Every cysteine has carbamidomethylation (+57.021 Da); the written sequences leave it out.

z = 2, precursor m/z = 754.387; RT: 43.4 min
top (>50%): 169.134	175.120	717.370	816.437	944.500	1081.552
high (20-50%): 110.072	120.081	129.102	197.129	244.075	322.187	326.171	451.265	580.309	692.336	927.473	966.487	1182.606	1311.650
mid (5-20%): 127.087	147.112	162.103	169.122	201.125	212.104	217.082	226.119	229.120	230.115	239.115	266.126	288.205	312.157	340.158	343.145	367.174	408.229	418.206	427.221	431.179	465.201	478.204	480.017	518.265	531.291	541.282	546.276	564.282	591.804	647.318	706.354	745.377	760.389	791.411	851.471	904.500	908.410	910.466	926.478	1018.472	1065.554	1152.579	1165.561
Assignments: 110.072 -> immonium H, 169.134 -> a2, 175.120 -> y1, 197.129 -> b2, 201.125 -> int(VE-28), 229.120 -> int(VE), 239.115 -> int(TH), 266.126 -> int(HQ), 288.205 -> y2, 326.171 -> b3, 367.174 -> int(THQ), 427.221 -> b4, 451.265 -> y3, 541.282 -> y8^2, 546.276 -> b5-18, 564.282 -> b5, 580.309 -> y4, 591.804 -> y9^2, 647.318 -> y10-18^2, 692.336 -> b6, 717.370 -> y5, 745.377 -> prec-18^2, 791.411 -> b7, 816.437 -> y6, 910.466 -> b8-18, 926.478 -> y7-18, 927.473 -> y7-17, 944.500 -> y7, 1081.552 -> y8, 1165.561 -> y9-17, 1182.606 -> y9, 1311.650 -> y10
Candidates: {"PVETHQVHEYLR": "secure"}
Modifications: none
Molecular formula: C67H102N20O20
Monoisotopic mass: 1506.7579 Da
Share of listed intensity explained: 72%
Source protein: Serine/threonine-protein phosphatase 2A 55 kDa regulatory subunit B delta isoform (PPP2R2D, Q66LE6)
Precursor neutral mass: 1506.759 Da
Order not shown by the fragments: P1-V2

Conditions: The biological source of the sample is Homo sapiens. Proteins were subjected to digestion with trypsin. Fragmentation | HCD.